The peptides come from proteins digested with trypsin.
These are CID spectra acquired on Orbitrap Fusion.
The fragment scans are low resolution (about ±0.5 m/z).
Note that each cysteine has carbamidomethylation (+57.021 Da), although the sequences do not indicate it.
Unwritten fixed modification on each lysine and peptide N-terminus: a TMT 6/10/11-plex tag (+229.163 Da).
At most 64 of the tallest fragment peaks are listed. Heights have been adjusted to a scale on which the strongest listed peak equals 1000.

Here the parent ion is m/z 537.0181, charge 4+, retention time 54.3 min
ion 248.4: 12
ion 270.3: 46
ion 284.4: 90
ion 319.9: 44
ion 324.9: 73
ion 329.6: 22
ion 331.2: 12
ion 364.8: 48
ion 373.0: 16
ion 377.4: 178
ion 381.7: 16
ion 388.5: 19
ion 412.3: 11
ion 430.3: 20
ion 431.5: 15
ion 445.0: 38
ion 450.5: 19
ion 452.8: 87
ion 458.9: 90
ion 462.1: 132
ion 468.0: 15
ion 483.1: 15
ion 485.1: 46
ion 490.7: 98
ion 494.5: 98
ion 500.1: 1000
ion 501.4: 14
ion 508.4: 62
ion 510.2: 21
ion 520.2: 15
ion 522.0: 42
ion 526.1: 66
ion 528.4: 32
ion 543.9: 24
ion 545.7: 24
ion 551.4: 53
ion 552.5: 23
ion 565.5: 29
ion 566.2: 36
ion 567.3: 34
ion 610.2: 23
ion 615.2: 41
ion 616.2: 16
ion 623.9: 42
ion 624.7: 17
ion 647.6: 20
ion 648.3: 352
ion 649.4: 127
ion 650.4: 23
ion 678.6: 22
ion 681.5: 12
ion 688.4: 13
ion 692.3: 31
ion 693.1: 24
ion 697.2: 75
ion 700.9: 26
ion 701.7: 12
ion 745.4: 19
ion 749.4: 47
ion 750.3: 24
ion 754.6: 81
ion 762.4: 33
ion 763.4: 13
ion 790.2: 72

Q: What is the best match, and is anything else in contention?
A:
1) VTHADYVACHNPGYVGR (99%)

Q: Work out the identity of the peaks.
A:
- y(5), 551.4
- y(6), 648.3
- y(7), 762.4
- y(13)^2, 754.6
- b(3)^2, 284.4
- b(5)^2, 377.4
- b(6)^2, 458.9
- b(8)^2, 543.9
- b(9)^2, 623.9
- b(10)^3, 462.1
- b(11)^2, 749.4
- b(11)^3, 500.1
- y(5) 13C, 552.5
- y(6) 13C, 649.4
- y(7) 13C, 763.4

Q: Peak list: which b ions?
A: b3, b5, b6, b8, b9, b10 and b11.